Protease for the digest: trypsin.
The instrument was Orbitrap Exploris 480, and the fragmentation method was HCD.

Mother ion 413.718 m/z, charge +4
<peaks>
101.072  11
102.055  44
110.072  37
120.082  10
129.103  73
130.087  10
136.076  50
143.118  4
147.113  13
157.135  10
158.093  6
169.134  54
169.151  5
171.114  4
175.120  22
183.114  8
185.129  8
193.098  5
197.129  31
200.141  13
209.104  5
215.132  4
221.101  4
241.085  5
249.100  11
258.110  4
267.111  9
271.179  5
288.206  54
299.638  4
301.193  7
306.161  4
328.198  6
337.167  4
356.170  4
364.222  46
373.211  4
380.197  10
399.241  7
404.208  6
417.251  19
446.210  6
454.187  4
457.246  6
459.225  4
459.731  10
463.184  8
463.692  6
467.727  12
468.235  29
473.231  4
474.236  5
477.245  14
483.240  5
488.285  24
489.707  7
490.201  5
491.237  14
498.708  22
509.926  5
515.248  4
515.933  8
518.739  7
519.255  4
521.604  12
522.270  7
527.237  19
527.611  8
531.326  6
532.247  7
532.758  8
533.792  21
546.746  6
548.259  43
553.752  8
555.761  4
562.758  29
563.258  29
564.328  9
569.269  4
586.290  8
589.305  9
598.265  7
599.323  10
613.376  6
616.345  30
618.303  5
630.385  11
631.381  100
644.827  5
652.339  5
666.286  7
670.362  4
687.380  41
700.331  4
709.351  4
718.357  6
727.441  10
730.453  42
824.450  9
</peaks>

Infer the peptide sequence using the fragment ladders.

Precursor at m/z 413.718 and 4+, hence neutral mass 1650.843 Da.

y-ion series, C-terminus onward, starting at 19.018 (water plus a proton):
y1 175.120: +156.102 = R
y2 288.206: +113.086 = L/I
y3 417.251: +129.045 = E
y4 488.285: +71.034 = A
y5 616.345: +128.060 = Q
y6 687.380: +71.035 = A
y7 824.450: +137.070 = H
How far from the last y ion to MH+? 827.40 = residues not identified by this step

Start at 1.007 (a proton) and follow the b series from the N-terminus:
b2 200.141: +199.134 = a gap that fits A + K (order open)
b3 328.198: +128.057 = Q
b4 457.246: +129.048 = E
b5 586.290: +129.044 = E

The complement of y 824.450 lies 242.12 from b 586.290: a gap that fits E + L/I, or N + Q (order open)

Reading, N- to C-terminus: {199.134}QEE{242.12}HAQAELR (unresolved stretches are given as masses). Read L as L or I.

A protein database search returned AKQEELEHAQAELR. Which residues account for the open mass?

199.134 Da is AK, whose residues add up to 199.132.
242.12 Da is LE, whose residues add up to 242.127.
The whole peptide comes to 1650.833 Da, against 1650.843 measured.

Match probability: 99%
Peaks accounted for:
mz,ion
101.072,imm(Q)
102.055,imm(E)
110.072,imm(H)
158.093,y1-NH3
175.120,y1
183.114,b2-NH3
200.141,b2
271.179,y2-NH3
288.206,y2
328.198,b3
337.167,int HAQ
380.197,int LEH
399.241,y3-H2O
404.208,y7-NH3²⁺
417.251,y3
457.246,b4
468.235,y8-H2O²⁺
474.236,b8-H2O²⁺
477.245,y8²⁺
483.240,b8²⁺
488.285,y4
515.248,int KQEE
527.611,y13³⁺
533.792,y9²⁺
569.269,b5-NH3
586.290,b5
589.305,y10-H2O²⁺
599.323,y5-NH3
616.345,y5
618.303,b11²⁺
670.362,y6-NH3
687.380,y6
718.357,y12-NH3²⁺
824.450,y7